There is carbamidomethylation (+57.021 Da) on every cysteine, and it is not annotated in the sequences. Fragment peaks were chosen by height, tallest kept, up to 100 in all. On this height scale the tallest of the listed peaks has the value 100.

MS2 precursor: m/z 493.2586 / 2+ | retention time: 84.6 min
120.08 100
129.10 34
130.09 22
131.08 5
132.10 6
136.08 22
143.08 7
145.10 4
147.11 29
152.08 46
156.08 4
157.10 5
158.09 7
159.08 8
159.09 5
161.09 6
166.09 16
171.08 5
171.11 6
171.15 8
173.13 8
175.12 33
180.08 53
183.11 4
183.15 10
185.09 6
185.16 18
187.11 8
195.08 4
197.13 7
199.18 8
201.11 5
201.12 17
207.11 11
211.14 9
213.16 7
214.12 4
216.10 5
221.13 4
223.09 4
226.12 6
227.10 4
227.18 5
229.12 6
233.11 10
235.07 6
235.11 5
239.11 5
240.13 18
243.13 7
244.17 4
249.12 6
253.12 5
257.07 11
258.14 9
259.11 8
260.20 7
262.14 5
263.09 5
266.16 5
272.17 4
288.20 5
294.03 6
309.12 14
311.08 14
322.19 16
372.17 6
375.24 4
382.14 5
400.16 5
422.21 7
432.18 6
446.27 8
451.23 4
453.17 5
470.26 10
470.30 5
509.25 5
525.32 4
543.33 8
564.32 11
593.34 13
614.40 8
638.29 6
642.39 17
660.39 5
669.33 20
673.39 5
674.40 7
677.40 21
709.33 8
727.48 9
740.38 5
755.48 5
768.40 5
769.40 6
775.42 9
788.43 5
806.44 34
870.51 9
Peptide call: (ac)-HELIEFR (confidence 90%)
Precursor mass error: -0.2 ppm
Matched intensity: 33%
Taxon: Homo sapiens
Order taken from the database: none
Peak identities: 120.08 (immonium F), 180.08 (b1), 152.08 (a1), 806.44 (y6), 175.12 (y1), 677.40 (y5), 322.19 (y2), 309.12 (b2), 564.32 (y4), 158.09 (y1-NH3), 422.21 (b3), 788.43 (y6-H2O), 451.23 (y3)

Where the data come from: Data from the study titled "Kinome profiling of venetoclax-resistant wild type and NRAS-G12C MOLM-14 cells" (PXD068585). Source species: Homo sapiens. The study asks how acute myeloid leukemia cells become resistant to venetoclax and gilteritinib, with RAS pathway stimulation as the suspected cause. Kinome profiling by multiplexed kinase inhibitor bead enrichment compared MOLM-14 cells with wild type or G12C-mutant NRAS, either treatment-naive or venetoclax resistant. Conditions of this sample: strain: MOLM-14; material: cells; genotype: NRAS G12C; extract: multiplexed kinase inhibitor bead enrichment. Digestion: trypsin. Peptides were fragmented with HCD and the spectra were recorded on Q Exactive HF.